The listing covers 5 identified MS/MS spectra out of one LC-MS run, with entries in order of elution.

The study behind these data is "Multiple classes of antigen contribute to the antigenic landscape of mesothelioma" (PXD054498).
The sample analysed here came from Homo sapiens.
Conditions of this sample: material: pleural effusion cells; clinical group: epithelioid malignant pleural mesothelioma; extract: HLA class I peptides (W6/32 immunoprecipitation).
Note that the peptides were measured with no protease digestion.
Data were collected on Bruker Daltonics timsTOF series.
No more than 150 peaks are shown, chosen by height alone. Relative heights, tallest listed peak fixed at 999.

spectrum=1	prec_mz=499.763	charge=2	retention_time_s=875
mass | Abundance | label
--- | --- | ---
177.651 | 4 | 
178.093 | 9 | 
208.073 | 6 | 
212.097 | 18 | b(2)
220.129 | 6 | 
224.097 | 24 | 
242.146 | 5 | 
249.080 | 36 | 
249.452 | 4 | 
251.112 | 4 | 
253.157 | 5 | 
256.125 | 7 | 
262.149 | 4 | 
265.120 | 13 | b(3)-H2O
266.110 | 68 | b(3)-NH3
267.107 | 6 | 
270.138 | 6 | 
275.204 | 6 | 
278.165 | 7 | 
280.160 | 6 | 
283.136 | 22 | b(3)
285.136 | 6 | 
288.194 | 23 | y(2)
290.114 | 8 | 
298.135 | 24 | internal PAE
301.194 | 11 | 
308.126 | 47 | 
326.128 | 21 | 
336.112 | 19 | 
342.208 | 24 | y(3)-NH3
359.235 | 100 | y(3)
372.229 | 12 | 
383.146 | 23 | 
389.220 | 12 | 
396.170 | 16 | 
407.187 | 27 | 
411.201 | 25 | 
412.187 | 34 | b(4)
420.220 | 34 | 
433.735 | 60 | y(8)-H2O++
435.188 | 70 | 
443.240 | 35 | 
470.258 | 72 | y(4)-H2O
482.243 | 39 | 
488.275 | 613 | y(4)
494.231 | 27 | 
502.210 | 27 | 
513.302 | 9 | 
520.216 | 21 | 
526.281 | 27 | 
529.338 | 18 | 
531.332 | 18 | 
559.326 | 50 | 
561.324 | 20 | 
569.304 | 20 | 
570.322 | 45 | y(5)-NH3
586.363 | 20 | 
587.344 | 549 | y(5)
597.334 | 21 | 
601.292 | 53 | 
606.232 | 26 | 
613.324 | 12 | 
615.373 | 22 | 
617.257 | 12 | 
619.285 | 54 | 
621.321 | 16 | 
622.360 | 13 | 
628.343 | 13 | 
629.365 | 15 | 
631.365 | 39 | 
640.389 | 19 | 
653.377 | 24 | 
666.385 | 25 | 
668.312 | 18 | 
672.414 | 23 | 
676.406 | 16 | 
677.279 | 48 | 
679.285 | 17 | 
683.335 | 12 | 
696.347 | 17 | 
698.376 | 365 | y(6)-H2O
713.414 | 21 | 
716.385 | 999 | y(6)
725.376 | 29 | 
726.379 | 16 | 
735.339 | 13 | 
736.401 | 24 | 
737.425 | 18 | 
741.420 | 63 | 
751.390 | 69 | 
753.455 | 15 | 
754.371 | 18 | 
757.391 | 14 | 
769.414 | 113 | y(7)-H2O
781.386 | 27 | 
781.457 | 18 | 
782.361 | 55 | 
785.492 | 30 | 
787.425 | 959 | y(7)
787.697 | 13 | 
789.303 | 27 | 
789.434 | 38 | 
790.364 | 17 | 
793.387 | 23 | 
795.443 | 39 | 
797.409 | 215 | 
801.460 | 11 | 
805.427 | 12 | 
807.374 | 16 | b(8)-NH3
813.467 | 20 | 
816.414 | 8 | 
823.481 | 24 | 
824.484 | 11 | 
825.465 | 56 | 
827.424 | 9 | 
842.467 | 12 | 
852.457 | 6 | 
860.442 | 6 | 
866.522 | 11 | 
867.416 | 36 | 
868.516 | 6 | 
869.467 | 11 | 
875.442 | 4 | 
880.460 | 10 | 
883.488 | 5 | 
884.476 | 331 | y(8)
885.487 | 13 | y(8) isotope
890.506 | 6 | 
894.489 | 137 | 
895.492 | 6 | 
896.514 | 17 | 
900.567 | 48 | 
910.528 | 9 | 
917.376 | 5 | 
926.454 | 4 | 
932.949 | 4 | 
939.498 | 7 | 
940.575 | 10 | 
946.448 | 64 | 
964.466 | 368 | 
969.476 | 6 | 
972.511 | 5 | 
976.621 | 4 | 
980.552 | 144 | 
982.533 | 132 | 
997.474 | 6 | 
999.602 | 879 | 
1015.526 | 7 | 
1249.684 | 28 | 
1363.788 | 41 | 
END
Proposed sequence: NPAEVEALR
Conf.: firm, 99%
Lower-ranked matches: n/a
Residues whose order the peaks leave open: L8-R9

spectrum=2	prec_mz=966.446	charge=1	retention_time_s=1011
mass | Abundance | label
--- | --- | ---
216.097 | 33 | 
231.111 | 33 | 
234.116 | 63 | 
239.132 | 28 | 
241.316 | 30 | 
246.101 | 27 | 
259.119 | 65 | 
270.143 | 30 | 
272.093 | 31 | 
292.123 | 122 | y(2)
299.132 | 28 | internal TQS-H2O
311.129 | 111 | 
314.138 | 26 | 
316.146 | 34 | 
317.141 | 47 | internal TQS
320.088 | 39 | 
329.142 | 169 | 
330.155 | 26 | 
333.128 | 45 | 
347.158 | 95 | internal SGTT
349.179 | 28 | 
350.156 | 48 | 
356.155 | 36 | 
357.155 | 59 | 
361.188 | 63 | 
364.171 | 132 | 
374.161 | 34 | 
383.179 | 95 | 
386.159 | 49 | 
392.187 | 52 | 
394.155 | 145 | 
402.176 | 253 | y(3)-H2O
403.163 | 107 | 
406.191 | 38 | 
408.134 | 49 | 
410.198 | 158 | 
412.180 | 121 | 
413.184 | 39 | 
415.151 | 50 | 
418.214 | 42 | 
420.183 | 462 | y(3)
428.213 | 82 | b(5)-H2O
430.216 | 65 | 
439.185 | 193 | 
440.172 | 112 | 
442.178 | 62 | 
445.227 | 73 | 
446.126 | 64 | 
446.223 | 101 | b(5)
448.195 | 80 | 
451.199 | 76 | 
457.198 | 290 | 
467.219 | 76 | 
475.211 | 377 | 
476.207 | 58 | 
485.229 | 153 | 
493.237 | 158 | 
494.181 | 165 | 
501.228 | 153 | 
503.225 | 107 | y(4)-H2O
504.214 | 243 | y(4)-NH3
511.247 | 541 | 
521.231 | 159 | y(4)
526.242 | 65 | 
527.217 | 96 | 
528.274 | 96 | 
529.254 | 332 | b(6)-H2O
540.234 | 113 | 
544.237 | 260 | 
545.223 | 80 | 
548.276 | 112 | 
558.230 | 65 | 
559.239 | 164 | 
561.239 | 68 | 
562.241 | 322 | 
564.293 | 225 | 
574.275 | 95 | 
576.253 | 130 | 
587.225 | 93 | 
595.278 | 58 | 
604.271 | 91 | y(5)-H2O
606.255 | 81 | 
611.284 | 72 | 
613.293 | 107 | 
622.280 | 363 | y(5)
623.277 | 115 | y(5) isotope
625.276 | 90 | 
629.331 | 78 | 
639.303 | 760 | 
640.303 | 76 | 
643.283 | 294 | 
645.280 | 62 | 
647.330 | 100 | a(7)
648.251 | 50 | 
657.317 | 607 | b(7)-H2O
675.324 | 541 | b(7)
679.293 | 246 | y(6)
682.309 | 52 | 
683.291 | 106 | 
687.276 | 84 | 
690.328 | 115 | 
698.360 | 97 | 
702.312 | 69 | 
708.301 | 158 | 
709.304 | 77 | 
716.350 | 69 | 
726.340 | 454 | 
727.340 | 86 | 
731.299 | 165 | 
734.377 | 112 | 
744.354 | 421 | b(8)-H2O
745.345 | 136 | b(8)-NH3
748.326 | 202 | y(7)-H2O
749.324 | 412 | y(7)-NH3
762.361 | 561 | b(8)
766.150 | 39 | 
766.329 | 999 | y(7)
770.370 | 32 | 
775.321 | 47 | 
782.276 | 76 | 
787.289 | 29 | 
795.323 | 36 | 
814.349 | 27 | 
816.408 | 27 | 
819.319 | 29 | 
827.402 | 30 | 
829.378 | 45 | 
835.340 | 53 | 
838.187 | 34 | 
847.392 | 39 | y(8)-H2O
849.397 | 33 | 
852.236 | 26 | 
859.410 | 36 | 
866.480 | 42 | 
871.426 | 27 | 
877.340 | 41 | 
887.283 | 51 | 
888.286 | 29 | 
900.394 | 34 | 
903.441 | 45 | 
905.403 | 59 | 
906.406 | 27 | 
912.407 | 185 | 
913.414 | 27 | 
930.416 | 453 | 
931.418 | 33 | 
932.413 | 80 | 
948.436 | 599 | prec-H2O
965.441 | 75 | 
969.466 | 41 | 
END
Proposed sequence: TVSGTTQSW
Conf.: firm, 99%
Lower-ranked matches: n/a
Residues whose order the peaks leave open: T1-V2

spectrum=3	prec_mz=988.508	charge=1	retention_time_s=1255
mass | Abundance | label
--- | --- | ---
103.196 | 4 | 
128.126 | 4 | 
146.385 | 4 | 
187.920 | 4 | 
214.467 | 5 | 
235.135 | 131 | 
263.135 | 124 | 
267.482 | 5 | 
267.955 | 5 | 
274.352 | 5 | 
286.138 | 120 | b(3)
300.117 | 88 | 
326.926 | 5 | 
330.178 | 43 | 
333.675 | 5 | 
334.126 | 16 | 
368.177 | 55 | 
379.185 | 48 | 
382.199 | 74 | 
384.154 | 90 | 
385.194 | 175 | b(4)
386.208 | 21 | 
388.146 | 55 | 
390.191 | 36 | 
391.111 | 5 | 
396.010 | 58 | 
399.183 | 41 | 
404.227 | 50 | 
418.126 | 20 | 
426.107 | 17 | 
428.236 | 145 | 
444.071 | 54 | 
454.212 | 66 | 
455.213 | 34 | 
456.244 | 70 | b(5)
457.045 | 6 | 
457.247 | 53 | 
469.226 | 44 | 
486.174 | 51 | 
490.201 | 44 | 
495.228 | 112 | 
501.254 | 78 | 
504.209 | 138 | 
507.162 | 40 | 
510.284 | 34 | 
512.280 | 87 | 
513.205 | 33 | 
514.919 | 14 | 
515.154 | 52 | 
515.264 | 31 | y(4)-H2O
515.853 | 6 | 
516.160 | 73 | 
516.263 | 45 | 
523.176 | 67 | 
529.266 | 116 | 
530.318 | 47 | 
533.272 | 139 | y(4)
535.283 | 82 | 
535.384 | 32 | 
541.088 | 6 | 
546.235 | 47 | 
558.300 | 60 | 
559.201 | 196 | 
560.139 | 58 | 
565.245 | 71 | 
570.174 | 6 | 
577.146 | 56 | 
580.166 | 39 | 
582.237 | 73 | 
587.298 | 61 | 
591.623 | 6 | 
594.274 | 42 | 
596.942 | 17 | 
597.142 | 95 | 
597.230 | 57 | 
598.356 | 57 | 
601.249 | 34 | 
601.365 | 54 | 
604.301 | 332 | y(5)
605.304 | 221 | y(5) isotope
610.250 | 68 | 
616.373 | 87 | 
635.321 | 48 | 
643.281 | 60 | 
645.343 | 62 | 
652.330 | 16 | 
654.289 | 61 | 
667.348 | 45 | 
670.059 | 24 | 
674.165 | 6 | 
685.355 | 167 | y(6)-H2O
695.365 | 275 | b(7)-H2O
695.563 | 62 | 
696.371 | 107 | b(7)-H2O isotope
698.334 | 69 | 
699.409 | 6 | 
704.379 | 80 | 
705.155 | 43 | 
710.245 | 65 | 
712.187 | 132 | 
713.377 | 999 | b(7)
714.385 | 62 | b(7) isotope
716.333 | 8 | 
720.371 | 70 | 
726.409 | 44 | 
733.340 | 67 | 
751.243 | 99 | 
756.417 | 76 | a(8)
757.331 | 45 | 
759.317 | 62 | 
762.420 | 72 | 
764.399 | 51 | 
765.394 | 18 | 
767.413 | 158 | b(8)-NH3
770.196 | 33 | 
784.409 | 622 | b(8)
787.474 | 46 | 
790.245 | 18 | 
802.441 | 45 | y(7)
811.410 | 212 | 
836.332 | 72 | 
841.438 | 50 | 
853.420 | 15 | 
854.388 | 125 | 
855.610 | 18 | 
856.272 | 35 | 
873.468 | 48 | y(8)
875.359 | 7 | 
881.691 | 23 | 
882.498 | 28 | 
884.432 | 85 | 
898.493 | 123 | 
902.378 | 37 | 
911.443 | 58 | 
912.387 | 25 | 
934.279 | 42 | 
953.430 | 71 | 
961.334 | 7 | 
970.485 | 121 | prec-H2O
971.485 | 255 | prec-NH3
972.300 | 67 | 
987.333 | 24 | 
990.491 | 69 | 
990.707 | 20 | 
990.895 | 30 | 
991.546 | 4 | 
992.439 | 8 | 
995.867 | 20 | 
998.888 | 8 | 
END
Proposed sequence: DAVVAKEAW
Conf.: firm, 99%
Lower-ranked matches: n/a
Residues whose order the peaks leave open: K6-E7

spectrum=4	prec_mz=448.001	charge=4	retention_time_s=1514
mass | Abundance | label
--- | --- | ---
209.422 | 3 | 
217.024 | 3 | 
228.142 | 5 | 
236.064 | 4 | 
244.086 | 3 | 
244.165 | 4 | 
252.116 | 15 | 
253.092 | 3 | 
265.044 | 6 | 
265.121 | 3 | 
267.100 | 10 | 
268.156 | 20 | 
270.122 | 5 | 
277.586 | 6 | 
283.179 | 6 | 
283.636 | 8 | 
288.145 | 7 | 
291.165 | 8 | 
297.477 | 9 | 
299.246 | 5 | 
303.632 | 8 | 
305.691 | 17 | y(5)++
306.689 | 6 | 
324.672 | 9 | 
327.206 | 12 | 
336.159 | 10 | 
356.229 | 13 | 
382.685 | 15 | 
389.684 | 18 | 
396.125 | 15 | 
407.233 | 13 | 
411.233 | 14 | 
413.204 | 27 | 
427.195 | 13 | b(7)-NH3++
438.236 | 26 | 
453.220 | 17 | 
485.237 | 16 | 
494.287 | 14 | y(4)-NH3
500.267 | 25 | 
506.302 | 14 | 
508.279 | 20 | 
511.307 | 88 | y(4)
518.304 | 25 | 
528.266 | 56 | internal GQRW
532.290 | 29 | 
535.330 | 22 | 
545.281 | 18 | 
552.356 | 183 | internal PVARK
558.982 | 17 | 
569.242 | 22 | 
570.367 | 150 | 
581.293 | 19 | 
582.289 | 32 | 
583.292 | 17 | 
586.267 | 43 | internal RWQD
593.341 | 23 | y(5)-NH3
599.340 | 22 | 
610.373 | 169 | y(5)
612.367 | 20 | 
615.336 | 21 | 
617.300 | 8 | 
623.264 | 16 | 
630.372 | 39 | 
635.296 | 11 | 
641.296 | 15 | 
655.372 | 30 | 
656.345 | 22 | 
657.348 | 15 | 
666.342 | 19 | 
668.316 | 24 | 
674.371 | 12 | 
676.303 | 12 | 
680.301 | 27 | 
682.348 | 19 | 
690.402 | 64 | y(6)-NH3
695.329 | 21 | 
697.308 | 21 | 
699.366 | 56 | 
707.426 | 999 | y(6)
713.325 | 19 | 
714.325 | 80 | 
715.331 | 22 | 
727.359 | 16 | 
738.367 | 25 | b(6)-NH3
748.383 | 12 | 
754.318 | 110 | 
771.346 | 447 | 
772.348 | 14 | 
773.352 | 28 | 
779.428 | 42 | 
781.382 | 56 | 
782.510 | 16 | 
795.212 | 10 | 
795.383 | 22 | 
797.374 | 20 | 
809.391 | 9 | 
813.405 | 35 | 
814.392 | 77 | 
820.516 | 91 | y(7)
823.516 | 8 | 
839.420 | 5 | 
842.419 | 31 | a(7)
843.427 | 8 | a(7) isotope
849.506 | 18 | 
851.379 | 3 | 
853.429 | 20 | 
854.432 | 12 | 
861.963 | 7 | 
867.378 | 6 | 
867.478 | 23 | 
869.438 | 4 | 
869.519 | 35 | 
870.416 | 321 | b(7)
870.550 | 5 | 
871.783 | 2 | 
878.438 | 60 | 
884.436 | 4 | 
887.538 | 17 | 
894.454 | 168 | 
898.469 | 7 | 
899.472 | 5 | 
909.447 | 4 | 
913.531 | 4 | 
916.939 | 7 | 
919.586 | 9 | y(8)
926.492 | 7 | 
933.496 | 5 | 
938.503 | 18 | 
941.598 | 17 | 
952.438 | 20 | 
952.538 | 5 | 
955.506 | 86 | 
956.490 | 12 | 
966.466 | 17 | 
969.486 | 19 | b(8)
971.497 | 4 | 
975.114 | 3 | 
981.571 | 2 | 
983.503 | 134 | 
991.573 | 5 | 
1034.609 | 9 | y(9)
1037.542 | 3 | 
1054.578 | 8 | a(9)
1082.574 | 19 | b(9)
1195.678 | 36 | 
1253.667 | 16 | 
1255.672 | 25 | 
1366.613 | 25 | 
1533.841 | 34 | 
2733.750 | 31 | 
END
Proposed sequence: VGQRWQDVLPVARKH
Conf.: good, 90%
Lower-ranked matches: n/a
Residues whose order the peaks leave open: V1-Q6, A12-H15

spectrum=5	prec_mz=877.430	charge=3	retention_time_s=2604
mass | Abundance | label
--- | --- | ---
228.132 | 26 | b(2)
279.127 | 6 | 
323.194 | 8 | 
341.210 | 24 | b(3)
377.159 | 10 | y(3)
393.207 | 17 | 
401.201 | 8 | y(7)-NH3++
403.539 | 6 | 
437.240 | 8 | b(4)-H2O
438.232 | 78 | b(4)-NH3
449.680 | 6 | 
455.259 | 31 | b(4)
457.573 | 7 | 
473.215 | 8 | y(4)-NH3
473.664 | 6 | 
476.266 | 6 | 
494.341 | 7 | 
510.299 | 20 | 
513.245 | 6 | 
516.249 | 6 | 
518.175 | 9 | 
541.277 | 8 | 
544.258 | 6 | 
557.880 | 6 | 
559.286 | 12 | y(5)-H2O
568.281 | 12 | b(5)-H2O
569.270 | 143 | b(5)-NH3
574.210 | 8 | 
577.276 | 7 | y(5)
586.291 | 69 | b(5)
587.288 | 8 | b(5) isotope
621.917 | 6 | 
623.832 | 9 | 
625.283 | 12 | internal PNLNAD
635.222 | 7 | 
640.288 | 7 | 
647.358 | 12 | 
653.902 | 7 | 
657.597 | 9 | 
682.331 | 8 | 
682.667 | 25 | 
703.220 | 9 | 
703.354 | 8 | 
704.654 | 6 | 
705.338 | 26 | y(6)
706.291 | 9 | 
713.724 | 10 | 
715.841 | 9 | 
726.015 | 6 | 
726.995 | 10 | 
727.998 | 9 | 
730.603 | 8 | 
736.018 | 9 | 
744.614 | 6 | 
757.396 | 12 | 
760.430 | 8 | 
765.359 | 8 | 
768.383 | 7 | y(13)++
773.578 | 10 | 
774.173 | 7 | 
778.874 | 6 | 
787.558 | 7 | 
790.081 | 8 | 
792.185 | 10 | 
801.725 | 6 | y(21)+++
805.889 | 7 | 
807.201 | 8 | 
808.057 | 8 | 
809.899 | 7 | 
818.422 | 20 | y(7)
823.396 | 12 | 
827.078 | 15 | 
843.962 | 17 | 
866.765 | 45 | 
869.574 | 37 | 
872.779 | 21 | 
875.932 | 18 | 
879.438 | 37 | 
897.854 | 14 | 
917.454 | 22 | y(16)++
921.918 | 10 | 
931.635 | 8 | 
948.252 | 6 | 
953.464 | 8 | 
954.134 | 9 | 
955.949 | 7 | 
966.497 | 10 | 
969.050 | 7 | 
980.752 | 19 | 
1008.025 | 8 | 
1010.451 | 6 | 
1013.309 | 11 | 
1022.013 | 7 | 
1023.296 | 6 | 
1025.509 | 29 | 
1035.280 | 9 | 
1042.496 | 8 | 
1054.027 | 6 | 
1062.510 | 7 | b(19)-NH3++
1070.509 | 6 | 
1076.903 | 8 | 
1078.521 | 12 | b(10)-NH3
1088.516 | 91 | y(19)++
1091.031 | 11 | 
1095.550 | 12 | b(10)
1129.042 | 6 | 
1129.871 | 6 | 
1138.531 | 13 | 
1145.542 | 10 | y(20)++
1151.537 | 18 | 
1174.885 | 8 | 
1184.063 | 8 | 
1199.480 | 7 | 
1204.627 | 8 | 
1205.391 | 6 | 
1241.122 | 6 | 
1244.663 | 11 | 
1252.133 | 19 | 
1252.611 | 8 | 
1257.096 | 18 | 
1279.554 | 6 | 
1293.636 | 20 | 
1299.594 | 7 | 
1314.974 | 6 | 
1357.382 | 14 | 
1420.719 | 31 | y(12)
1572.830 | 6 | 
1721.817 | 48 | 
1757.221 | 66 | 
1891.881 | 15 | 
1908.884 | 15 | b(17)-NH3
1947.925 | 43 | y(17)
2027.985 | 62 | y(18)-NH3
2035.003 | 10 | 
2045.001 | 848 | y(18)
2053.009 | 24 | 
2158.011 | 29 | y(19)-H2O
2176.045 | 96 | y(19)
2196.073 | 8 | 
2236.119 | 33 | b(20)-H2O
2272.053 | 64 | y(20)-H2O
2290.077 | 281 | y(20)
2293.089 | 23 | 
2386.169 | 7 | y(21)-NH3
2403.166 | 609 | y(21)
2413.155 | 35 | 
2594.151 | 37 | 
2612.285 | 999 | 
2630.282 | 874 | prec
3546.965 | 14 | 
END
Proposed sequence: QVLNMPNLNADQRNGFIQSLKDD
Conf.: good, 90%
Lower-ranked matches: n/a
Residues whose order the peaks leave open: Q1-V2, L8-A10, Q12-F16, S19-L20, K21-D23